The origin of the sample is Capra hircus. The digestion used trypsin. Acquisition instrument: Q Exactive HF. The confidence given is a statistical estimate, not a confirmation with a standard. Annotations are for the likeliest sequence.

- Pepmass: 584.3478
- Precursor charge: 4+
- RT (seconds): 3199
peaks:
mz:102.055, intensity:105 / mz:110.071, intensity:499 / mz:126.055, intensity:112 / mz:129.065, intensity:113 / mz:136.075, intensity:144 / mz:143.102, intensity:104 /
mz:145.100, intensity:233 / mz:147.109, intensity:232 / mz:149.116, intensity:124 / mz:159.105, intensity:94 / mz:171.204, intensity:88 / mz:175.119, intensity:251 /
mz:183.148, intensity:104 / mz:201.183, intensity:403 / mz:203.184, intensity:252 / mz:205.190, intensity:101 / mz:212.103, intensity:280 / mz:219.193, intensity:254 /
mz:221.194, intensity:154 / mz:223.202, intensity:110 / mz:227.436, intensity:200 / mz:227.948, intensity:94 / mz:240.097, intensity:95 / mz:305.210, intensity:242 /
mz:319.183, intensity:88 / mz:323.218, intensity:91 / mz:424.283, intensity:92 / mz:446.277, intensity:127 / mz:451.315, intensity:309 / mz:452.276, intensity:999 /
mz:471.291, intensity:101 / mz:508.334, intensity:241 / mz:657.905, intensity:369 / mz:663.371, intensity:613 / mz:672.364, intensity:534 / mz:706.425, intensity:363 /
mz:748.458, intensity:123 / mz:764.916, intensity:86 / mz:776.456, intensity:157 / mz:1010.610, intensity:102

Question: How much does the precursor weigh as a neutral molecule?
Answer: 2333.362 Da = 4 × (m/z − 1.00728).

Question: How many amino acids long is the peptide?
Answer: Peptide length = 15 residues.

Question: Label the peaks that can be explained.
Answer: y1 +R (175.119); y4 +TVA (446.277); y6 +PE (672.364); y9^2 +PLK[iTRAQ8plex] (657.905); y10^2 +P (706.425); y10^3 (471.291); b1 +[iTRAQ8plex]-F (452.276); b3 +PN (663.371); b4 +L (776.456); a1 (424.283); a4 (748.458); internal PN (212.103); immonium E (102.055); cleaved tag (305.210)

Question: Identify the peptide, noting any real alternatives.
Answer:
- [iTRAQ8plex]-FPNLFPPLK[iTRAQ8plex]PETVAR, 0.99